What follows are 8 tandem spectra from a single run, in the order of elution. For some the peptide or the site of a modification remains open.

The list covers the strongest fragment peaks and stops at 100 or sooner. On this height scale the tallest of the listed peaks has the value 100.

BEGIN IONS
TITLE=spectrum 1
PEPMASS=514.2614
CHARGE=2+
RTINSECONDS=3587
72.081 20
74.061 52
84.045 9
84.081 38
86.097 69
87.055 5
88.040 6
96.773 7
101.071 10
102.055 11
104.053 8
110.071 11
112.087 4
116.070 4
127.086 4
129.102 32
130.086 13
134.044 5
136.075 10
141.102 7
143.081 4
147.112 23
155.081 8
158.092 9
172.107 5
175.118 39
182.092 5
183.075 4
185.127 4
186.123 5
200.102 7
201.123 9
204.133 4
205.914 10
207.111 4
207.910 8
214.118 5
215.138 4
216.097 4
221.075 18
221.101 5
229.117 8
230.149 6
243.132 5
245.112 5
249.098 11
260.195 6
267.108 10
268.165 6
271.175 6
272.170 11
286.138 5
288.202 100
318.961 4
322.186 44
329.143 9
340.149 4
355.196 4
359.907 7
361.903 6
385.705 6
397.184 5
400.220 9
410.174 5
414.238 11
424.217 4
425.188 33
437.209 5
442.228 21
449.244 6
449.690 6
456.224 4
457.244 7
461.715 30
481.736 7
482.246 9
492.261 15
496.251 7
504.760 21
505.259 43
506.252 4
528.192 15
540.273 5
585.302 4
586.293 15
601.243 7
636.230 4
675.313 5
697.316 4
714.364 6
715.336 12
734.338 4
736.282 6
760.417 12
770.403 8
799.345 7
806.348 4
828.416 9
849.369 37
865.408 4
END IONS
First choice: QALEQ[Deamidated]GQPR (0.75) / QALEQGQ[Deamidated]PR (0.10)
The doubt is over which residue is modified.
Peak assignments for the leading candidate: 86.097 immonium L/I | 505.259 p-18^2 | 175.118 y1 | 442.228 b4 | 586.293 y5 | 715.336 y6 | 102.055 immonium E | 272.170 y2 | 101.071 a1 | 828.416 y7 | 84.045 immonium E-18 | 158.092 y1-17 | 200.102 b2 | 182.092 b2-18 | 172.107 a2 | 112.087 immonium R-17 | 424.217 b4-18 | 183.075 b2-17

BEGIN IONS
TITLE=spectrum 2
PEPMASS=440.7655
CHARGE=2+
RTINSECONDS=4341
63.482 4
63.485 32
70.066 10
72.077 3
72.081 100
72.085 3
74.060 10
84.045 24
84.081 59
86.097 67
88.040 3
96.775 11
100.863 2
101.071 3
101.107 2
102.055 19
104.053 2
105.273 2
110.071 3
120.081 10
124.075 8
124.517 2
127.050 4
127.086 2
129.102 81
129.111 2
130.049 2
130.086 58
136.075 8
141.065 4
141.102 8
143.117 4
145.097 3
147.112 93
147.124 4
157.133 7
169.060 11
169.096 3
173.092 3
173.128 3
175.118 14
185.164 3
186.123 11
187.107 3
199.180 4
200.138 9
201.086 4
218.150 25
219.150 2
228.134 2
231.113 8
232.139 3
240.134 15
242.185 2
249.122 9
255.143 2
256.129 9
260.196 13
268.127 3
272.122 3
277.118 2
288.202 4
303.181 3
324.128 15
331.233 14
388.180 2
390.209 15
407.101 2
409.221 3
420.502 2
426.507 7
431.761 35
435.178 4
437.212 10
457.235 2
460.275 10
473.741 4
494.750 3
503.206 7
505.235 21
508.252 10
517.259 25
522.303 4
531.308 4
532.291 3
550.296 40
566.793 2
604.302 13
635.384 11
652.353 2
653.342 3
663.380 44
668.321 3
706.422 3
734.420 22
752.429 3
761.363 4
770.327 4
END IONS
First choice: no peptide assigned

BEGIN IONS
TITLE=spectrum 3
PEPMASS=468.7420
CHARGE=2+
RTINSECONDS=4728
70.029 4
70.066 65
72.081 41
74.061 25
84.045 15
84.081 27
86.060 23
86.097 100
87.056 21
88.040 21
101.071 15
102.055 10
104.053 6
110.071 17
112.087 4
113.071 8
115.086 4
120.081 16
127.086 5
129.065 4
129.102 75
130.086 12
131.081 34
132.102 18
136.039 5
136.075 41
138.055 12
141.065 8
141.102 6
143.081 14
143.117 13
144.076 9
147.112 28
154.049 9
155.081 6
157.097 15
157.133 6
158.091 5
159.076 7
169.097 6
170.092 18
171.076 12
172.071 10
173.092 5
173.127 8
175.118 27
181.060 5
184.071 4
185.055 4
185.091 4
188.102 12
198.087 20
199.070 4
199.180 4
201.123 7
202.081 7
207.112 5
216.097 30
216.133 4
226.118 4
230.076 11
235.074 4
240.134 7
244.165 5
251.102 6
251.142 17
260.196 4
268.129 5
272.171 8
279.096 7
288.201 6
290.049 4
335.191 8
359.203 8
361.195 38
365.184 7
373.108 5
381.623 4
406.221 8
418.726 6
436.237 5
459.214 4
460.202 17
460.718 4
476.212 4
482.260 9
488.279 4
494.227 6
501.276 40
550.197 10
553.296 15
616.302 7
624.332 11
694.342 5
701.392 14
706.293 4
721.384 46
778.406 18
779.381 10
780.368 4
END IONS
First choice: [Carbamidomethyl]-TGPAAFSTK (0.85)
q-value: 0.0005
Order taken from the database: S7-T8
Peak assignments: 129.102 y1-18 | 70.066 immonium P | 721.384 y7 | 361.195 y7^2 | 131.081 a1 | 216.097 b2 | 147.112 y1 | 84.081 immonium K-17 | 74.061 immonium T | 198.087 b2-18 | 778.406 y8 | 120.081 immonium F | 553.296 y5 | 188.102 a2 | 130.086 y1-17 | 624.332 y6 | 482.260 y4 | 335.191 y3 | 240.134 PAA internal | 159.076 b1 | 226.118 GPA internal

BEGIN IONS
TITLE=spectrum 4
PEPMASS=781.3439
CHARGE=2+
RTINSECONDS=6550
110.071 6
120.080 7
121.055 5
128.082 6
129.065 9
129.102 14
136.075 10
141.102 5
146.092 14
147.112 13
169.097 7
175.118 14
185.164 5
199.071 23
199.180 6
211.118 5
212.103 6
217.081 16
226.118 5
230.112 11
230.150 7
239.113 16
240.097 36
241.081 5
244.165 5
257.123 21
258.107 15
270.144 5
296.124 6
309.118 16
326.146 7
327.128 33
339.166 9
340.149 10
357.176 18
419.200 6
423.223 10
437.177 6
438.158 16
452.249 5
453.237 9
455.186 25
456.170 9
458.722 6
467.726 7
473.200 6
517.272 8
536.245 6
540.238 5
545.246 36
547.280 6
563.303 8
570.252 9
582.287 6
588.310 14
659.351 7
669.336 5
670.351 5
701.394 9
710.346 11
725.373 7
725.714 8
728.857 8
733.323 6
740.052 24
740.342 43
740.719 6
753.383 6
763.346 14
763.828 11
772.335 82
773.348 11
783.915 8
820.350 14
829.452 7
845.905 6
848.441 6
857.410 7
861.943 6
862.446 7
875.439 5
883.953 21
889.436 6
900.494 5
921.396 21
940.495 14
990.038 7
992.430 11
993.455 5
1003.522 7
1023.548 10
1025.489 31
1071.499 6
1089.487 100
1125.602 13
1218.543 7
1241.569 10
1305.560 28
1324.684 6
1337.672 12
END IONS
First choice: QQSEPATSYM[Oxidation]FEK (0.99)
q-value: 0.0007
Order taken from the database: F11-E12
Peak assignments: 1089.487 y9 | 772.335 p-18^2 | 240.097 b2-17 | 545.246 y9^2 | 327.128 b3-17 | 1025.489 y9-64 | 1305.560 y11 | 455.186 b4-18 | 199.071 SE-18 internal | 921.396 y7 | 257.123 b2 | 357.176 PATS internal | 217.081 SE internal | 239.113 b2-18 | 820.350 y6 | 129.102 y1-18 | 147.112 y1 | 992.430 b9 | 1241.569 y11-64 | 136.075 immonium Y | 423.223 y3 | 570.252 b5 | 456.170 b4-17 | 1218.543 y10 | 120.080 immonium F | 169.097 PA internal | 326.146 b3-18 | 733.323 y5 | 536.245 y9-18^2 | 473.200 b4 | 270.144 PAT internal | 141.102 PA-28 internal

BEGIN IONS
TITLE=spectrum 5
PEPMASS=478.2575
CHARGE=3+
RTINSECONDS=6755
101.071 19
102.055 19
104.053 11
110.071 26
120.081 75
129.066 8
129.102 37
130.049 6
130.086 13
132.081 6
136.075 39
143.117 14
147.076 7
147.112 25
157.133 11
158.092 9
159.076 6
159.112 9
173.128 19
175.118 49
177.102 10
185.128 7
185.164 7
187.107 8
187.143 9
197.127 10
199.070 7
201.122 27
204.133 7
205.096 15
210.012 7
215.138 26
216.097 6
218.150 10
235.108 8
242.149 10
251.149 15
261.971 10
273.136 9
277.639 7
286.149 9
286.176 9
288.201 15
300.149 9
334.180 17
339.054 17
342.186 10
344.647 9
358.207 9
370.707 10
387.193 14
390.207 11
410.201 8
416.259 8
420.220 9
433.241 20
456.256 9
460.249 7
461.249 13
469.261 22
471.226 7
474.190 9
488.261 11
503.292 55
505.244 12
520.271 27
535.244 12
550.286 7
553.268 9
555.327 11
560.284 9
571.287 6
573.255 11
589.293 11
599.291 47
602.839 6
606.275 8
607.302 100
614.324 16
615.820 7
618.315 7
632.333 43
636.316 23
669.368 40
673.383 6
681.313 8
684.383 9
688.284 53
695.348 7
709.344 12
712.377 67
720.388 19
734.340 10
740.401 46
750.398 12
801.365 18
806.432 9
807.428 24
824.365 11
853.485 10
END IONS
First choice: LHGYQLLSSGGTAK picked at isotope +1 (0.99)
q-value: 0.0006
Order taken from the database: L1-H2, G3-Q5, G10-T12
Peak assignments: 607.302 y7 | 712.377 b6 | 599.291 b5 | 136.075 immonium Y | 129.102 y1-18 | 201.122 y2-17 | 520.271 y6 | 110.071 immonium H | 147.112 y1 | 433.241 y5 | 720.388 y8 | 101.071 immonium Q | 251.149 b2 | 130.086 y1-17 | 589.293 y7-18 | 218.150 y2 | 300.149 b5^2 | 684.383 a6 | 358.207 y4-18 | 695.348 b6-17 | 216.097 GGT internal

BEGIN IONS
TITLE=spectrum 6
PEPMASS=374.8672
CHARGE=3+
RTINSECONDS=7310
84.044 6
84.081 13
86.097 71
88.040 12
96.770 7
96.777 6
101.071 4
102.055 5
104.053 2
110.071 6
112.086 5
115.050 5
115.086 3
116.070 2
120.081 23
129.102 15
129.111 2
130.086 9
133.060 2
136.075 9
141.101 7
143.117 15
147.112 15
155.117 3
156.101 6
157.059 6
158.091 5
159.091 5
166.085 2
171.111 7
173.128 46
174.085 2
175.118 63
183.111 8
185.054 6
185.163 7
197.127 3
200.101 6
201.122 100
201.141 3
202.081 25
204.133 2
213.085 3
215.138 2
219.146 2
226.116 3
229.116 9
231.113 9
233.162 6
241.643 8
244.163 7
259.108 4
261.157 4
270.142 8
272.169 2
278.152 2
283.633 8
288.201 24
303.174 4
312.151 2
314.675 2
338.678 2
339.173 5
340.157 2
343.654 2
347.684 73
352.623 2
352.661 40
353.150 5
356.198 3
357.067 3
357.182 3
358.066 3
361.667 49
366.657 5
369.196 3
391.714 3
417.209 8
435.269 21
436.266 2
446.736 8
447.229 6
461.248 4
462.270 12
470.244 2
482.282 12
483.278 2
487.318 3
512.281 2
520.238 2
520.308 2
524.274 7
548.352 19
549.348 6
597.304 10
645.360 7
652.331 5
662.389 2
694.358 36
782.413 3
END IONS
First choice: DITVPDIH[Carbamidomethyl]R (0.75)
Peak assignments: 201.122 a2 | 347.684 y5^2 | 86.097 immonium L/I | 175.118 y1 | 694.358 y5 | 482.282 y3 | 88.040 a1 | 597.304 y4 | 229.116 b2 | 241.643 y3^2 | 110.071 immonium H | 158.091 y1-17 | 112.086 immonium R-17 | 339.173 y5-17^2 | 369.196 y2 | 197.127 VP internal | 213.085 PD internal | 312.151 b3-18 | 215.138 IT internal | 338.678 y5-18^2 | 129.111 immonium R

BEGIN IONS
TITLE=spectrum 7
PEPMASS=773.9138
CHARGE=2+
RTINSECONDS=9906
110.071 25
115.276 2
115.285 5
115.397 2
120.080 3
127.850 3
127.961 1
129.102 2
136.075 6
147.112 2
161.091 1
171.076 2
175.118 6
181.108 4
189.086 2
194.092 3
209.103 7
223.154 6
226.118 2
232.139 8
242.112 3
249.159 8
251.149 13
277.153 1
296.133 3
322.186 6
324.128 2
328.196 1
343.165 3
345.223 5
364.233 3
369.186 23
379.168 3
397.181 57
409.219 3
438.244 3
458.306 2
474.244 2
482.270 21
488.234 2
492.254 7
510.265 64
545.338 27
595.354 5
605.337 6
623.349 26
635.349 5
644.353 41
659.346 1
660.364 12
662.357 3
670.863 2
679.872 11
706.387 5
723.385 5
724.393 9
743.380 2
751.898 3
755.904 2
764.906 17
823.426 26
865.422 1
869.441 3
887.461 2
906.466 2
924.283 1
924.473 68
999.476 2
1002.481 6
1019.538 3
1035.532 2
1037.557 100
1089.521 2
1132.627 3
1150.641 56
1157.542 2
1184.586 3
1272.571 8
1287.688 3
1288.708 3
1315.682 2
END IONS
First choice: unassigned

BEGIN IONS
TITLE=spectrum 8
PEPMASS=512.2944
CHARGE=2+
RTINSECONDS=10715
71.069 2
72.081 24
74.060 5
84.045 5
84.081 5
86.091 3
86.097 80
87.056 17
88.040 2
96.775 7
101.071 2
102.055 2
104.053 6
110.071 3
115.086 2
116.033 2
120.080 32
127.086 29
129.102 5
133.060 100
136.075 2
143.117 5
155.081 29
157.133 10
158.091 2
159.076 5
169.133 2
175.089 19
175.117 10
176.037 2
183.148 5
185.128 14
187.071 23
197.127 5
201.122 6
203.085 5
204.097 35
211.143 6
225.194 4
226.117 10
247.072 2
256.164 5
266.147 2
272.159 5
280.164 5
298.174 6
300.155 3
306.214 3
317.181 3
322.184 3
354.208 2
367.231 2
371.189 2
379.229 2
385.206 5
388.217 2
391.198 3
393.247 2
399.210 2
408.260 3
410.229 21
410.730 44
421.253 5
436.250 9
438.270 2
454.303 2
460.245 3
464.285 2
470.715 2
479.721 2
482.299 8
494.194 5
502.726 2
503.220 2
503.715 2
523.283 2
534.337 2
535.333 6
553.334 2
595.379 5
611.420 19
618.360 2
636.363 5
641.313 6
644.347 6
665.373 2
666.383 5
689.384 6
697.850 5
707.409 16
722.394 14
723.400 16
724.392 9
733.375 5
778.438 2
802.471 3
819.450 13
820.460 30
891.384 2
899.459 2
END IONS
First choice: GPAPLSLALAN (0.99)
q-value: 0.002
Order taken from the database: G1-P2, P4-L5
Peak assignments: 133.060 y1 | 86.097 immonium L/I | 204.097 y2 | 127.086 a2 | 155.081 b2 | 187.071 y2-17 | 87.056 immonium N | 707.409 b8 | 185.128 LA internal | 157.133 LA-28 internal | 226.117 b3 | 436.250 b5 | 482.299 PLSLA internal | 211.143 PL internal | 298.174 PLS internal | 201.122 LS internal | 256.164 ALA internal | 595.379 PLSLAL internal | 636.363 b7 | 183.148 PL-28 internal | 272.159 SLA internal | 280.164 PLS-18 internal | 408.260 a5 | 317.181 y3 | 300.155 y3-17 | 802.471 b9-18 | 618.360 b7-18 | 523.283 b6 | 388.217 y4 | 116.033 y1-17 | 266.147 PAP internal | 379.229 PAPL internal | 371.189 y4-17

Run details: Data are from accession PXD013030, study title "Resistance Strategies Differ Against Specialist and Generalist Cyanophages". Cleaved with trypsin. MS/MS on Q Exactive, fragmentation by HCD.